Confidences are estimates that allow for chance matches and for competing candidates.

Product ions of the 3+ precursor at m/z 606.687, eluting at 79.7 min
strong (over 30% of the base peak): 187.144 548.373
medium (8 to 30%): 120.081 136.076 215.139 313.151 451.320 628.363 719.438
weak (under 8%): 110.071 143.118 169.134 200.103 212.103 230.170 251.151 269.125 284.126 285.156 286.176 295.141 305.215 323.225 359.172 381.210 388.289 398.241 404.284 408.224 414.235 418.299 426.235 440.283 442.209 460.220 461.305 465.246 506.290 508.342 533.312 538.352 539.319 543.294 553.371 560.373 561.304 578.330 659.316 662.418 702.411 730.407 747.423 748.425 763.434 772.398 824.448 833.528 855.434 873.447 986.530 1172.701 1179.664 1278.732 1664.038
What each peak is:
| m/z | ion |
|---|---|
| 451.320 | y1 +K[TMTpro] |
| 548.373 | y2 +P |
| 662.418 | y3 +N |
| 719.438 | y4 +G |
| 215.139 | b2 +TL |
| 286.176 | b3 +A |
| 414.235 | b4 +Q |
| 561.304 | b5 +F |
| 772.398 | b7 +PN |
| 873.447 | b8 +T |
| 986.530 | b9 +L |
| 702.411 | y4-NH3 |
| 543.294 | b5-H2O |
| 855.434 | b8-H2O |
| 187.144 | a2 |
| 533.312 | a5 |
| 200.103 | internal AQ |
| 212.103 | internal PN |
| 269.125 | internal GNP |
| 285.156 | internal LGN |
| 295.141 | internal PNT-H2O |
| 313.151 | internal PNT |
| 359.172 | internal FPN |
| 398.241 | internal LLGN |
| 426.235 | internal PNTL |
| 460.220 | internal FPNT |
| 539.319 | internal PNTLL |
| 120.081 | imm(F) |
| 305.215 | cleaved tag |
Rank 1: TLAQFPNTLLGNPK[TMTpro] (prob. 0.99)
Mods: a TMTpro tag on K14
Calculated mass: 1817.0372 Da
Protein match: Potassium voltage-gated channel subfamily A member 1 (Kcna1, P10499)
Precursor neutral mass: 1817.039 Da
Order not shown by the fragments: T1-L2, P6-N7

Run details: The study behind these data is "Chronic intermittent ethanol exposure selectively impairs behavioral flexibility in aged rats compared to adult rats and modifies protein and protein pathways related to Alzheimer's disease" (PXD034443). The material is from Rattus norvegicus. Digestion of the proteins employed trypsin. The instrument in this experiment was Q Exactive HF.